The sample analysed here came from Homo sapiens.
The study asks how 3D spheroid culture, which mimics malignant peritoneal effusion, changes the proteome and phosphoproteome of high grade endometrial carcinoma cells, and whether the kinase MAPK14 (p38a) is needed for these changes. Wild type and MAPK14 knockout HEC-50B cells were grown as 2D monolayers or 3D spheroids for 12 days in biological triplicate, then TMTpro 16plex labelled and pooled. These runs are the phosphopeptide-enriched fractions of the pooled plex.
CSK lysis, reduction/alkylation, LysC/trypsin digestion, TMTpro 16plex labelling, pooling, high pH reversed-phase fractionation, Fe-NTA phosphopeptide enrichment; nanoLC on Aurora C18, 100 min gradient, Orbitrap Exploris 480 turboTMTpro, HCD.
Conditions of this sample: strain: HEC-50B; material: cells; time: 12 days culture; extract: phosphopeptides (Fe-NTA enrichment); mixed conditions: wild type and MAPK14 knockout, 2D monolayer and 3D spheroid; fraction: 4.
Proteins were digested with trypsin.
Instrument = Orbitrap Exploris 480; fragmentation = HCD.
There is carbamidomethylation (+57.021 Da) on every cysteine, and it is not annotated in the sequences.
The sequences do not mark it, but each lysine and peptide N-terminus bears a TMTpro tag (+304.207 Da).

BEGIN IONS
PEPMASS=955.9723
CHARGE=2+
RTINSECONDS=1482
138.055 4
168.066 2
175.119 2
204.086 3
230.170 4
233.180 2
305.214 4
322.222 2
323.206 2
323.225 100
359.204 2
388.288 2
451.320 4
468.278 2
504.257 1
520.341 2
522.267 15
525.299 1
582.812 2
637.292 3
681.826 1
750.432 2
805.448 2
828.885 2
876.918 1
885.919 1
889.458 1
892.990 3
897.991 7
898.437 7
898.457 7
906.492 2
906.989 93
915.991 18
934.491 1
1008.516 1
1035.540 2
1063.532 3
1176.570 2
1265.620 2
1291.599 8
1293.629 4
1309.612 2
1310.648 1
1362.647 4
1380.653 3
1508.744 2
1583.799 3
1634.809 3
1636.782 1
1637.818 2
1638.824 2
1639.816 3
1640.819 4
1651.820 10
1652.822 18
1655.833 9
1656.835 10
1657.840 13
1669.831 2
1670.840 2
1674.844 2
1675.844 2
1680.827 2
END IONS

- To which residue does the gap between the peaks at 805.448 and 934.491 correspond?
  Here the gap is 129.043, a match for glutamate (E) with its residue mass of 129.043.

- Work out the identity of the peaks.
  451.320: y1; 805.448: b4; 934.491: b5; 1063.532: b6; 1293.629: b8; 520.341: y2-H3PO4; 750.432: y4-H3PO4; 1008.516: y6-H3PO4; 582.812: y7-H3PO4^2; 1362.647: b9-H3PO4; 681.826: b9-H3PO4^2; 906.492: a5; 1035.540: a6; 906.989: prec-H3PO4^2; 305.214: intact tag

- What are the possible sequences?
  SQEREETES[Phospho]K
How sure: high

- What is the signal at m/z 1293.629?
  m/z 1293.629 represents b8, namely the first 8 residues (SQEREETE), charge 1+.

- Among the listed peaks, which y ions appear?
  y1.